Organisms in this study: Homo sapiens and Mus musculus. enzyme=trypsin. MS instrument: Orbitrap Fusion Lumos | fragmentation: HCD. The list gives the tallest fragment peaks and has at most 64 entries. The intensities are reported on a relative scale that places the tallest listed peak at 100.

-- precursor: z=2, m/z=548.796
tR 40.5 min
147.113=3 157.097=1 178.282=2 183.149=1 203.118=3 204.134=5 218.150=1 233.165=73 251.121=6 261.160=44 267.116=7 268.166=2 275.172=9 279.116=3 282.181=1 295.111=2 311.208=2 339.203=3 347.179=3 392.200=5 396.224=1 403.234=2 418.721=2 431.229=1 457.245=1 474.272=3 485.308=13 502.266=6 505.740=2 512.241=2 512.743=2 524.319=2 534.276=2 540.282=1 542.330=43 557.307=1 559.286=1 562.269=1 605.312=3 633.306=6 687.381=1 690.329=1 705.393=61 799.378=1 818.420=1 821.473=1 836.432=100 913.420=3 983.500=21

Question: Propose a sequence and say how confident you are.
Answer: LFMYGPLAGK [very high, 99%]

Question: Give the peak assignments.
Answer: 147.113 = y(1), 204.134 = y(2), 275.172 = y(3), 485.308 = y(5), 542.330 = y(6), 705.393 = y(7), 836.432 = y(8), 418.721 = y(8)++, 983.500 = y(9), 261.160 = b(2), 392.200 = b(3), 233.165 = a(2), 540.282 = precursor-NH3++, 251.121 = int. FM-CO, 267.116 = int. MY-CO, 268.166 = int. GPL, 279.116 = int. FM, 282.181 = int. PLA, 295.111 = int. MY, 339.203 = int. GPLA, 431.229 = int. YGPL

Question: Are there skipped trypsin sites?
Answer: Zero missed sites.

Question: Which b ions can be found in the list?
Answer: b2 and b3.

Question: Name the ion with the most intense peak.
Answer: That's y(8) at m/z 836.432, in other words the last 8 residues (MYGPLAGK), charge 1+.

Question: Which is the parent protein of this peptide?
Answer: DmX-like protein 1 (DMXL1, Q9Y485, Homo sapiens), residues 1162 to 1171.